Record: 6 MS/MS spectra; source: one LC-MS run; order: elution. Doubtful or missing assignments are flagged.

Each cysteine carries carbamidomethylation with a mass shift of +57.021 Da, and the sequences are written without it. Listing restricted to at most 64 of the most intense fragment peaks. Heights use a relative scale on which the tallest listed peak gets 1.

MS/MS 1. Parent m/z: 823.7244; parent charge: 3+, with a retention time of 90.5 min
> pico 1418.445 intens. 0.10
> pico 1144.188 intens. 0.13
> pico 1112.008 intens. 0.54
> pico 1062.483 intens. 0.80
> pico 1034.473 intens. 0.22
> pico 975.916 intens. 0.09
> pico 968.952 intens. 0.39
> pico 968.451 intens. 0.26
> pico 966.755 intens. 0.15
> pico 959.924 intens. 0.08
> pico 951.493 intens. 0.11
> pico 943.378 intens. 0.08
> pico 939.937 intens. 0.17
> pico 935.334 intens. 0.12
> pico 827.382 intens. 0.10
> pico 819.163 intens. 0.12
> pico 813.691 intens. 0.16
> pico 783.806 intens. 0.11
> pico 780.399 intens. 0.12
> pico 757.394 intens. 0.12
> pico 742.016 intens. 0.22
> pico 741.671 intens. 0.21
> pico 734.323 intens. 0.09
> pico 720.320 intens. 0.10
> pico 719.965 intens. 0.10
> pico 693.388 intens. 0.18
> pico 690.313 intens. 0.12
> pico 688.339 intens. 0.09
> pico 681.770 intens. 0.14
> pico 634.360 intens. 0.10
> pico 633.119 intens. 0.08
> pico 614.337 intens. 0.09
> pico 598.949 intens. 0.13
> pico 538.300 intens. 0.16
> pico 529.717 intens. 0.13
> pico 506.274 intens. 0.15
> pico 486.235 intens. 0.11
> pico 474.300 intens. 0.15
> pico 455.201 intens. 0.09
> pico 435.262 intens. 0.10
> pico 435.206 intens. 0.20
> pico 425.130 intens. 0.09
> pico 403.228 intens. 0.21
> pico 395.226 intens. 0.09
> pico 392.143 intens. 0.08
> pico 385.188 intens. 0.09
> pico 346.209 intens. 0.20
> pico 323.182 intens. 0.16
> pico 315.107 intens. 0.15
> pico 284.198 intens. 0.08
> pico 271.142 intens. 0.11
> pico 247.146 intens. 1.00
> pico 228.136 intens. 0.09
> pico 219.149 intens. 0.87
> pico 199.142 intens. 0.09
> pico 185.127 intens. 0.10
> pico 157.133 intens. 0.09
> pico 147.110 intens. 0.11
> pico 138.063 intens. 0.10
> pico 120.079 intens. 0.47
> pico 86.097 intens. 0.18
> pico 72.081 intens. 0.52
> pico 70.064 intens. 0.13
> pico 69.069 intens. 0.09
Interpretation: FVVGMGSCTISGGPFQEGYNVIK with a sodium ion in place of a proton (+21.982 Da); the site is not settled (low)
Fragment annotation: imm P at 70.064, imm V at 72.081, imm L/I at 86.097, imm F at 120.079, y1 at 147.110, VV internal at 199.142, a2 at 219.149, b2 at 247.146, b3 at 346.209, b4 at 403.228, y6 at 693.388, y21+++ at 741.671, y7-NH3 at 827.382, y17++ at 939.937, y18-NH3++ at 959.924, y18++ at 968.451, y18++ isotope at 968.952, b10-H2O at 1034.473, y20++ at 1062.483, y21++ at 1112.008

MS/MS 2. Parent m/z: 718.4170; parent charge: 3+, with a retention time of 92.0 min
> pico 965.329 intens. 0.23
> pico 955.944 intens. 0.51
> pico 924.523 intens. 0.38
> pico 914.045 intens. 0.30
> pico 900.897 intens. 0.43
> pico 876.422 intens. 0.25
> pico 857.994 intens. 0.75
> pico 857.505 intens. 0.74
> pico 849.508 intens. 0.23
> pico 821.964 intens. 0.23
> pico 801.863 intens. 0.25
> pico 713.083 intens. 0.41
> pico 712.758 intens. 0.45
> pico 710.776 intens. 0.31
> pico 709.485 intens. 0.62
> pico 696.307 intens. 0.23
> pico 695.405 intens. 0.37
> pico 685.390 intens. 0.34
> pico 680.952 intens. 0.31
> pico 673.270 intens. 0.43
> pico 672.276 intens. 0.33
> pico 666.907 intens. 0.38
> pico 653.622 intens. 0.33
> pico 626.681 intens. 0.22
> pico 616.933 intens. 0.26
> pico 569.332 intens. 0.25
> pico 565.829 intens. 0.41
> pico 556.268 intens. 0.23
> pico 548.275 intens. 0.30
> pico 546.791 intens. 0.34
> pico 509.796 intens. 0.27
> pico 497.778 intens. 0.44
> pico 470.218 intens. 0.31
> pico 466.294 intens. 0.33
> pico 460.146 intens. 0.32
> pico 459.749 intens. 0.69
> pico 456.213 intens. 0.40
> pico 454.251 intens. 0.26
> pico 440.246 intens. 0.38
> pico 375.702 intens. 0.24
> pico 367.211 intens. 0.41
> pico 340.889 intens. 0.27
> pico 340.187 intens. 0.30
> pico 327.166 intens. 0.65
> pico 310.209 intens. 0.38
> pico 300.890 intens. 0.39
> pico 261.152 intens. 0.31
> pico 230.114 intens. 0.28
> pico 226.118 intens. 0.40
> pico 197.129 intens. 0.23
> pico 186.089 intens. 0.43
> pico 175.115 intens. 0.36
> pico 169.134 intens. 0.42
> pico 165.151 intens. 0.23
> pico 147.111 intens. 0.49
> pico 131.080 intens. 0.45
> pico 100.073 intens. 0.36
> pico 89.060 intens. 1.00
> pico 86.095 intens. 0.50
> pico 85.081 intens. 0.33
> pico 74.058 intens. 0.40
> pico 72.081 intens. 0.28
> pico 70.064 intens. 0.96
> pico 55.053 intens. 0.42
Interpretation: PQTLPAAAAPVLVGTALAVHAGK (low)
Fragment annotation: imm P at 70.064, imm V at 72.081, imm T at 74.058, imm L/I at 86.095, y1 at 147.111, b2 at 226.118, GTA internal at 230.114, b3 at 327.166, b4 at 440.246, y10-NH3++ at 454.251, y14++ at 666.907, y19++ at 857.505, y20++ at 914.045, y10 at 924.523

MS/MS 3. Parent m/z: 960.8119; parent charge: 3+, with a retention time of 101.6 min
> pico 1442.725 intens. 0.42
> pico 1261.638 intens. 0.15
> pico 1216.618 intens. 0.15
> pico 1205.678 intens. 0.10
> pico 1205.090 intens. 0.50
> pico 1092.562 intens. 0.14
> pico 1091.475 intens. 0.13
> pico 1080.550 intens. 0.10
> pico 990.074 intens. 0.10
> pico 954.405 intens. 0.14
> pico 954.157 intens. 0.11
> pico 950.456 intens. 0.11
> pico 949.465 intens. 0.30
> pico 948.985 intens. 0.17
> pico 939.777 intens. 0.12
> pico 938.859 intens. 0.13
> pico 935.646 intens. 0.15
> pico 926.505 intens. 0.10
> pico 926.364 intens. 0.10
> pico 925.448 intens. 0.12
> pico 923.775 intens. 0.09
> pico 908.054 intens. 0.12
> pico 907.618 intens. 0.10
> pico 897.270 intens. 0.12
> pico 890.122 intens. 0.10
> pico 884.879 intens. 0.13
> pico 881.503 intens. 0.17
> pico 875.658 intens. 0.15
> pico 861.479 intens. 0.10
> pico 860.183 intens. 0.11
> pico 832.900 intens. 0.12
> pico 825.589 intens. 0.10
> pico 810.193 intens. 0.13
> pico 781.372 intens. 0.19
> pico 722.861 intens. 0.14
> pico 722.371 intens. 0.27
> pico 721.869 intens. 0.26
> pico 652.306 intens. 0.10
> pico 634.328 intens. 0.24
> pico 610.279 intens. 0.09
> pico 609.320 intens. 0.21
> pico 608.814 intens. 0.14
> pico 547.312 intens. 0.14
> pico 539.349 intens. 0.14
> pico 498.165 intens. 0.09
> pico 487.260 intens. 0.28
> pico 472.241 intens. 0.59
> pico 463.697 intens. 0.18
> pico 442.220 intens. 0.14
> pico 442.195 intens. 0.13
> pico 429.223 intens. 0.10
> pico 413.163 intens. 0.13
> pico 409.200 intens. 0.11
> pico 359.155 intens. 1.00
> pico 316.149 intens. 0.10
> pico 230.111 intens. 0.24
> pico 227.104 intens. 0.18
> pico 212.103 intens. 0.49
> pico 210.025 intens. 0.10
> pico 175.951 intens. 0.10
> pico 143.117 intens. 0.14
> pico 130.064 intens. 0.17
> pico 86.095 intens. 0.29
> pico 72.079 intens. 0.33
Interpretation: [Carbamyl]-SVELPEPSAEGISVPEPGEVSIFPSQR (low)
Fragment annotation: imm V at 72.079, imm L/I at 86.095, b2-H2O at 212.103, PE internal at 227.104, b2 at 230.111, EVS internal at 316.149, b3 at 359.155, EPGE internal at 413.163, b4 at 472.241, y4 at 487.260, y11++ at 608.814, y5 at 634.328, y13++ at 721.869, y13++ isotope at 722.371, y23++ at 1205.090, y11 at 1216.618, y24++ at 1261.638, y13 at 1442.725

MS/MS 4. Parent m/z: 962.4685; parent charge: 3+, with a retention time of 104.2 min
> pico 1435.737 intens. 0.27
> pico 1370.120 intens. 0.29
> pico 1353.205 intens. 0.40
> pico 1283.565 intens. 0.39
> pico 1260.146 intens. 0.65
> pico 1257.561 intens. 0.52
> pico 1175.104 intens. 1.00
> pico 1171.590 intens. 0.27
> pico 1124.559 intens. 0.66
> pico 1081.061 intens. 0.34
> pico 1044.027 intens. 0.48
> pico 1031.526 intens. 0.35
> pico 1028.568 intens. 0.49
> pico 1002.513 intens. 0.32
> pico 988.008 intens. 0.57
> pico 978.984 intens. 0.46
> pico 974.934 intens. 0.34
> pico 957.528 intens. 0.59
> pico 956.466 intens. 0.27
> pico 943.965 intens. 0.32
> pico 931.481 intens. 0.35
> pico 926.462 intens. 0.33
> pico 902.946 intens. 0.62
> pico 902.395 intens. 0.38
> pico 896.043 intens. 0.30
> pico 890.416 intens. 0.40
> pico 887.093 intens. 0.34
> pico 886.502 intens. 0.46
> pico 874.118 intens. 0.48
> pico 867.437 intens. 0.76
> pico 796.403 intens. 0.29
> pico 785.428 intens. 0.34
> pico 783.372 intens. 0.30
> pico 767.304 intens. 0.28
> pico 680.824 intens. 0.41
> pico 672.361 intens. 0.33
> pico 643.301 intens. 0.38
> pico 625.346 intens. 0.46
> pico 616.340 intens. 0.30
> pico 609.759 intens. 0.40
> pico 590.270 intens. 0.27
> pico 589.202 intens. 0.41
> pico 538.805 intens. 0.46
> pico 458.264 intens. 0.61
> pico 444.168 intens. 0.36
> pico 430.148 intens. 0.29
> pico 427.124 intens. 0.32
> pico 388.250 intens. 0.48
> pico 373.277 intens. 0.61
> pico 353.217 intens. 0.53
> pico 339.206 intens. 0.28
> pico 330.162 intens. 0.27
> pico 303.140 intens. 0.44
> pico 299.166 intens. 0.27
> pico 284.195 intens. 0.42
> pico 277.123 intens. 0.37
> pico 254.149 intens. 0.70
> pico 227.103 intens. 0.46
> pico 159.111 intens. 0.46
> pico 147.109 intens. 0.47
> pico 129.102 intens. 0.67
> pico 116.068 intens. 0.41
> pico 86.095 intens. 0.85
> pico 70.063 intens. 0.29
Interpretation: DLNGDDAGSIDLPEVFETAYRPDLIK with a sodium ion in place of a proton (+21.982 Da) (unlocalised) (low)
Fragment annotation: imm P at 70.063, imm L/I at 86.095, y1-H2O at 129.102, y3 at 373.277, y9++ at 538.805, y7-H2O at 886.502, precursor-H2O+++ at 956.466, y21++ at 1175.104, b25++ at 1370.120

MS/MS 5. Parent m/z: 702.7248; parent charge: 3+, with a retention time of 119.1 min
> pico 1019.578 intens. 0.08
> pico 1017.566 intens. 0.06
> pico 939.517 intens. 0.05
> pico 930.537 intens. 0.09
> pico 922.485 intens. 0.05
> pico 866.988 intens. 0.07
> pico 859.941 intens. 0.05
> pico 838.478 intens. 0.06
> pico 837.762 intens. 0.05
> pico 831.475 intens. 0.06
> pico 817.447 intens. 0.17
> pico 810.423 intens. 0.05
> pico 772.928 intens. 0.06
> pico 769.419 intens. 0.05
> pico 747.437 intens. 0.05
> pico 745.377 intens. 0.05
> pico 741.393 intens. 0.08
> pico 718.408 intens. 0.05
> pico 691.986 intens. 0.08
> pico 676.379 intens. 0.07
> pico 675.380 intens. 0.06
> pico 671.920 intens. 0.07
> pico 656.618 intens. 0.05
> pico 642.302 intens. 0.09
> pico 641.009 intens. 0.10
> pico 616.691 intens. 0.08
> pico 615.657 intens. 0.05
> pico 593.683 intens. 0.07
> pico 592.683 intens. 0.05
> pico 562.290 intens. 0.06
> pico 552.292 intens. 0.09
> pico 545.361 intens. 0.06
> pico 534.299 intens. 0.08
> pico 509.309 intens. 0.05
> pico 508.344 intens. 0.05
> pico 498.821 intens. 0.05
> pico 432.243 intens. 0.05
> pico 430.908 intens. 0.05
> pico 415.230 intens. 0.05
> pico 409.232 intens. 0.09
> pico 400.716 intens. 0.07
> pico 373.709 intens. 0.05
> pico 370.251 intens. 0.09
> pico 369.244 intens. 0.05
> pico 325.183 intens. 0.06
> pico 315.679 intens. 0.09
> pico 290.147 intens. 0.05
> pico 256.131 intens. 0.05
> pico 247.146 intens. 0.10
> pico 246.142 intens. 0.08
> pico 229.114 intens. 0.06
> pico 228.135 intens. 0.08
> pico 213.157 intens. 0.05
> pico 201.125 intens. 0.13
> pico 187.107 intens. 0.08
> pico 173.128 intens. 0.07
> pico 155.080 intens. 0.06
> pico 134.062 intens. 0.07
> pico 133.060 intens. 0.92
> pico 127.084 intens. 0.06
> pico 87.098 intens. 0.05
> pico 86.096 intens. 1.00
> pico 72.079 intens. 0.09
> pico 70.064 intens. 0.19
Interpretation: VSGFK[Carbamyl]IAAISGPYLNLVSLN (moderate) or [Carbamyl]-VSGFKIAAISGPYLNLVSLN (very low)
Localization is not certain.
Protein match: ABC transporter substrate-binding protein (oppA, I3R270)
Fragment annotation for the leading candidate: imm P at 70.064, imm V at 72.079, imm L/I at 86.096, imm L/I isotope at 87.098, GP-CO internal at 127.084, y1 at 133.060, y1 isotope at 134.062, GP internal at 155.080, IS-CO internal at 173.128, b2 at 187.107, IS internal at 201.125, LV internal at 213.157, y2-H2O at 228.135, y2-NH3 at 229.114, y2 at 246.142, b7++ at 373.709, b8-NH3++ at 400.716, b8++ at 409.232, y4 at 432.243, a5 at 534.299, b5 at 562.290, b6 at 675.380, b8 at 817.447, b18-NH3++ at 922.485, b9 at 930.537, b10 at 1017.566

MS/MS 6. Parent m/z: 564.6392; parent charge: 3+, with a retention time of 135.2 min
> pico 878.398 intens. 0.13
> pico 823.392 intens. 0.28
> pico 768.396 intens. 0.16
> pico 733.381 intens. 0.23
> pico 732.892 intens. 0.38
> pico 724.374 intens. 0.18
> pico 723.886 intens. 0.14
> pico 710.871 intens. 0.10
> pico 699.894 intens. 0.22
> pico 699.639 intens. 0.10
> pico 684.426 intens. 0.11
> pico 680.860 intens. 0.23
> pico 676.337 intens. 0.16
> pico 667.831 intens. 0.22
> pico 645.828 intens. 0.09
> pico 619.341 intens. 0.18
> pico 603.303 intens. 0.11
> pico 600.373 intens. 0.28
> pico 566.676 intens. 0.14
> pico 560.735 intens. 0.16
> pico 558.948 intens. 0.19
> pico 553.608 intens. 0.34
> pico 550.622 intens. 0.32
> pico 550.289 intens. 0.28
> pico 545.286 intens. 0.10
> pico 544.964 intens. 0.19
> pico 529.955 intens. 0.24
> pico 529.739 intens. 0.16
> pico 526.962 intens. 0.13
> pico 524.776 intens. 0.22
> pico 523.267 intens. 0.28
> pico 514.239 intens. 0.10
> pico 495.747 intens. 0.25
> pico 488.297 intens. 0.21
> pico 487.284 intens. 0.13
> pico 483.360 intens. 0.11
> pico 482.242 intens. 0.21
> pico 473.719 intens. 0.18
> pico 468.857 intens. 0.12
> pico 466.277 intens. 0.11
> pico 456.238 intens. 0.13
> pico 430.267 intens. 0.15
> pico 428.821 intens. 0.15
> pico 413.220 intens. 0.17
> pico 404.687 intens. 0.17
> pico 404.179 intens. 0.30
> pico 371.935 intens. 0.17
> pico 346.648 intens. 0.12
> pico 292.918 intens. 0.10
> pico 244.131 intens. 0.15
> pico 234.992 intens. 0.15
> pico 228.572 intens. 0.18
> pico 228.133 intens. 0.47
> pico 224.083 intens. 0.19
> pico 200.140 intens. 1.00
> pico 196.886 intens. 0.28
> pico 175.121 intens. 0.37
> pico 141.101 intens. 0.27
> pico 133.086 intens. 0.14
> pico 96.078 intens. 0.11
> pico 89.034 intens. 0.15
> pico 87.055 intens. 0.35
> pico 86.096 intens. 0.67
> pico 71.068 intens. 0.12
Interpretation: NILDIAEAITLGALAR, carrying a calcium ion in place of two protons (+37.947 Da) at an undetermined site (very low)
Fragment annotation: imm L/I at 86.096, a1 at 87.055, y1 at 175.121, a2 at 200.140, b2 at 228.133, b4 at 456.238, y6 at 600.373, y13-NH3++ at 667.831, y13++ at 676.337, y14-H2O++ at 723.886, y14-NH3++ at 724.374, y14++ at 732.892, b8 at 878.398

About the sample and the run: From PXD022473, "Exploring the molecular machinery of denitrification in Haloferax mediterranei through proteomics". Taxon: Haloferax mediterranei ATCC 33500. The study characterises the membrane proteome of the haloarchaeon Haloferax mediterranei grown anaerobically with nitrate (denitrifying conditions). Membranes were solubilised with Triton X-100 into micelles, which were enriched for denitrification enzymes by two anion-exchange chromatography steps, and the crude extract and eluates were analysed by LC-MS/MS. Sample conditions: strain: R-4 (ATCC 33500); material: membrane fraction (detergent micelles); genotype: wild type; treatment: anaerobic with 50 mM nitrate (denitrifying); time: 6 days anaerobic incubation; medium: 20% salt water with 0.5% yeast extract; extract: Triton X-100 solubilised membrane proteins; method: reversed-phase peptide LC, positive ESI QTOF, Auto MS/MS. Digested with trypsin. Fragmentation mode: CID.